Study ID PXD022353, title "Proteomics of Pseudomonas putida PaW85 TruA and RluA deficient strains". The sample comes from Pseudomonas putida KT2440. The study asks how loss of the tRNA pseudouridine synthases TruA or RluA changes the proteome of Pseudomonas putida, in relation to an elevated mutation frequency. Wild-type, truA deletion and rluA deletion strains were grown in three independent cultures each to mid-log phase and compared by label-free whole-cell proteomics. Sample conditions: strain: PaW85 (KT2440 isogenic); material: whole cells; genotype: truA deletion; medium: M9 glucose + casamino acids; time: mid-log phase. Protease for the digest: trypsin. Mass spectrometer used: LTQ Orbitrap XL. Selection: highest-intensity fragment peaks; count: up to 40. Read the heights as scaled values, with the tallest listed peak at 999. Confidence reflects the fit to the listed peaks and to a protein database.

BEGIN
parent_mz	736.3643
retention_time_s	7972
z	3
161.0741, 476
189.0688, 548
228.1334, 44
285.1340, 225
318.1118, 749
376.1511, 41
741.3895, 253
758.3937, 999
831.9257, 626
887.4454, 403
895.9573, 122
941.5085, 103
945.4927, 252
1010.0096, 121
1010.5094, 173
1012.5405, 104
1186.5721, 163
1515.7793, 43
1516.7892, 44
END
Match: GMEVQFPYDKASIGHEGTLK (confidence 90%)
Calculated mass: 2206.0729 Da; Precursor error: -0.8 ppm; Cleavages seen: 8 of 19; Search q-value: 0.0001
Assignments:
| m/z | ion |
|---|---|
| 741.3895 | y7 |
| 941.5085 | y9 +SI |
| 1012.5405 | y10 +A |
| 1515.7793 | y14 |
| 758.3937 | y14^2 |
| 831.9257 | y15^2 +F |
| 895.9573 | y16^2 +Q |
| 945.4927 | y17^2 +V |
| 1010.0096 | y18^2 +E |
| 189.0688 | b2 +GM |
| 318.1118 | b3 +E |
| 887.4454 | y16-17^2 |
| 161.0741 | a2 |
| 228.1334 | int. VQ |
| 376.1511 | int. PYD |
| 1010.5094 | y18^2+i |
| 1516.7892 | y14+i |